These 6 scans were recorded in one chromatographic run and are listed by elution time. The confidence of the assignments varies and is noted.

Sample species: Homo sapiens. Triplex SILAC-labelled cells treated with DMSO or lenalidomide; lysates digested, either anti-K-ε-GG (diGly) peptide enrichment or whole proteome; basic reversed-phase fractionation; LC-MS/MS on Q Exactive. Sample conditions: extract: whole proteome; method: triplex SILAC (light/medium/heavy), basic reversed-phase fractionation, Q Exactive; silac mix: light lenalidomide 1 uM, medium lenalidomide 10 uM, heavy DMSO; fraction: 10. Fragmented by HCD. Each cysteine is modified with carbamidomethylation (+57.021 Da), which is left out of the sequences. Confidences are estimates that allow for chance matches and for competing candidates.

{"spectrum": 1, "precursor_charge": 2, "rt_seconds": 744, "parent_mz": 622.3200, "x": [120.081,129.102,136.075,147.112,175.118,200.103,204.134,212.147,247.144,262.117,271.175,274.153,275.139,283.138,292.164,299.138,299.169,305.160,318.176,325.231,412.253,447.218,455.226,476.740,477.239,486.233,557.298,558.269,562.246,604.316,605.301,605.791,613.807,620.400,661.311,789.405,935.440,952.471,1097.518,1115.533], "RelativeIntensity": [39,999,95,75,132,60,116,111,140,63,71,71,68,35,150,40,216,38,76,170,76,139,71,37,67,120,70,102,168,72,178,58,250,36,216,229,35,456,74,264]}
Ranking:
#1 KYYKVDENGK	0.99
Mods: none | Observed mass: 1242.625 Da
What each peak is:
147.11  y1 +K
204.13  y2 +G
318.18  y3 +N
447.22  y4 +E
562.25  y5 +D
661.31  y6 +V
789.41  y7 +K
952.47  y8 +Y
476.74  y8^2
1115.53  y9 +Y
558.27  y9^2
292.16  b2 +KY
455.23  b3 +Y
1097.52  b9
129.10  y1-18
935.44  y8-17
274.15  b2-18
275.14  b2-17
613.81  prec-17^2
136.08  immonium Y

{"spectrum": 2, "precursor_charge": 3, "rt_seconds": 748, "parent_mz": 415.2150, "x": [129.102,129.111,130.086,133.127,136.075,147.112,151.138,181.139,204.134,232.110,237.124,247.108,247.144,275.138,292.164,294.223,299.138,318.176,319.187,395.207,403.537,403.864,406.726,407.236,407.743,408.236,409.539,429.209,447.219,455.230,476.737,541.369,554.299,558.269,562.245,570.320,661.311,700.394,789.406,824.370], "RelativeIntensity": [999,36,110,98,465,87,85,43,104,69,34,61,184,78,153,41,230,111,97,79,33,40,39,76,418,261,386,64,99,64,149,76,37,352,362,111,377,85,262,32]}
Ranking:
#1 KYYKVDENGK	0.99
Mods: none | Observed mass: 1242.623 Da
What each peak is:
147.11  y1 +K
204.13  y2 +G
318.18  y3 +N
447.22  y4 +E
562.25  y5 +D
661.31  y6 +V
789.41  y7 +K
395.21  y7^2
476.74  y8^2 +Y
558.27  y9^2 +Y
292.16  b2 +KY
455.23  b3 +Y
129.10  y1-18
130.09  y1-17
429.21  y4-18
275.14  b2-17
409.54  prec-17^3
554.30  int(YYKV)
136.08  immonium Y

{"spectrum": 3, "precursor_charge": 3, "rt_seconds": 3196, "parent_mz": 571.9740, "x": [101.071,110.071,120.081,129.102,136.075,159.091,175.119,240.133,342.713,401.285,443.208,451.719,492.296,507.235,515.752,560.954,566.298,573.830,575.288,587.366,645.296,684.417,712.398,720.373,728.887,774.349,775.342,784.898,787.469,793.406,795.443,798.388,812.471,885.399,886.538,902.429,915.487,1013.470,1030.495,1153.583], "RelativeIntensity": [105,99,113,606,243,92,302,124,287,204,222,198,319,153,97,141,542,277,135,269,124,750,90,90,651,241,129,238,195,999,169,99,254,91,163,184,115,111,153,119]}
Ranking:
#1 KEFRPEDQPWLLR	0.99
Mods: none | Observed mass: 1712.900 Da
What each peak is:
175.12  y1 +R
401.29  y3 +LL
587.37  y4 +W
684.42  y5 +P
342.71  y5^2
812.47  y6 +Q
1153.58  y9 +PED
728.89  y11^2 +FR
793.41  y12^2 +E
902.43  b7
451.72  b7^2
1030.50  b8 +Q
515.75  b8^2
795.44  y6-17
720.37  y11-17^2
784.90  y12-17^2
240.13  b2-18
885.40  b7-17
443.21  b7-17^2
1013.47  b8-17
507.24  b8-17^2
566.30  prec-17^3
101.07  immonium Q
120.08  immonium F
159.09  immonium W

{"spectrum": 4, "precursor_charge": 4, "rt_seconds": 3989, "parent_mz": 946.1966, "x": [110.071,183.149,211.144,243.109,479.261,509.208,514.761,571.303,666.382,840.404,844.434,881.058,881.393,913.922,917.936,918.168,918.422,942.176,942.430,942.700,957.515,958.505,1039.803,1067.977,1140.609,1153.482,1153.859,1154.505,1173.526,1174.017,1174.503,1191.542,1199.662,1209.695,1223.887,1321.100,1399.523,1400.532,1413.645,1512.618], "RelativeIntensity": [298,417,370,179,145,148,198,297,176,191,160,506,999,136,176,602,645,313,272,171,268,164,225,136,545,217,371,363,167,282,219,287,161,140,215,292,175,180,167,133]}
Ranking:
#1 IPLNLDGPHPSPPTPDSVGQLHIMDYNETHHEHS	0.90
Mods: none | Observed mass: 3780.757 Da
What each peak is:
243.11  y2 +HS
509.21  y4 +HE
1153.48  y9
1399.52  y11 +MD
1512.62  y12 +I
1173.53  y20^2
1321.10  y23^2 +PPT
881.06  y23^3
942.43  y25^3 +PS
211.14  b2 +IP
666.38  b6
957.52  b9 +GPH
479.26  b9^2
571.30  b11^2 +PS
183.15  a2
110.07  immonium H
881.39  y23^3 M+1
1400.53  y11 M+1

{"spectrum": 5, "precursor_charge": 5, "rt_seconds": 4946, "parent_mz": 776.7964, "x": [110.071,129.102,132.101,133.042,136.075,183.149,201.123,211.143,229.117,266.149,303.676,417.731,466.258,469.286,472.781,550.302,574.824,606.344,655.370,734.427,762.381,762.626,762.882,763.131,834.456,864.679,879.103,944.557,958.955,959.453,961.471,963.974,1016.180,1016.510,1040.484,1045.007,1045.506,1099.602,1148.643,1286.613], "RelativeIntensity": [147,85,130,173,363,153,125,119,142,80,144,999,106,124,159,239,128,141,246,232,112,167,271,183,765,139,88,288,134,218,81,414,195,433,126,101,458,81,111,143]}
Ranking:
#1 RALQHLDPPAPLPLVIWHGMGDSCCNPLSMGAIKK	0.60
#2 none of these	0.40
Observed mass: 3878.946 Da
What each peak is:
734.43  y7
944.56  y9 +PL
472.78  y9^2
1016.18  y28^3
469.29  b4
606.34  b5 +H
303.68  b5^2
834.46  b7 +LD
417.73  b7^2
466.26  b8^2 +P
1099.60  b10 +PA
550.30  b10^2
655.37  b12^2 +PL
129.10  y1-18
183.15  int(PL-28)
201.12  int(LS)
211.14  int(PL)
229.12  int(LD)
266.15  int(PPA)
110.07  immonium H
133.04  immonium C(cam)
1016.51  y28^3 M+1

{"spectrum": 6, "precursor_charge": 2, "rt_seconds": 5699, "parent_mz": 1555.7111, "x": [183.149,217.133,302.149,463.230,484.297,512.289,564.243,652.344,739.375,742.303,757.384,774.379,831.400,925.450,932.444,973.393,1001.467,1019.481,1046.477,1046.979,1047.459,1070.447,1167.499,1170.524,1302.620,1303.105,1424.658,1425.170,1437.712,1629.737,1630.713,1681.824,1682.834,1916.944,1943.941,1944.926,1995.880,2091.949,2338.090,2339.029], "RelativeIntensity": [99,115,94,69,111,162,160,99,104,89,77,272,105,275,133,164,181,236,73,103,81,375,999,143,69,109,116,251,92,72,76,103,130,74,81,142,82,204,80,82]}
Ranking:
#1 FDPFGPIGTSPPGPNPDHLPPPGYDDMYL	0.90
Mods: none | Observed mass: 3109.408 Da
What each peak is:
973.39  y8
1070.45  y9 +P
1167.50  y10 +P
1629.74  y14
2091.95  y19
1046.48  y19^2
1302.62  y25^2
1424.66  y27^2 +PF
564.24  b5
774.38  b7 +PI
831.40  b8 +G
932.44  b9 +T
1019.48  b10 +S
1943.94  b19
1001.47  b10-18
302.15  int(PFG)
463.23  int(PDHL)
512.29  int(PFGPI)
1046.98  y19^2 M+1
1425.17  y27^2 M+1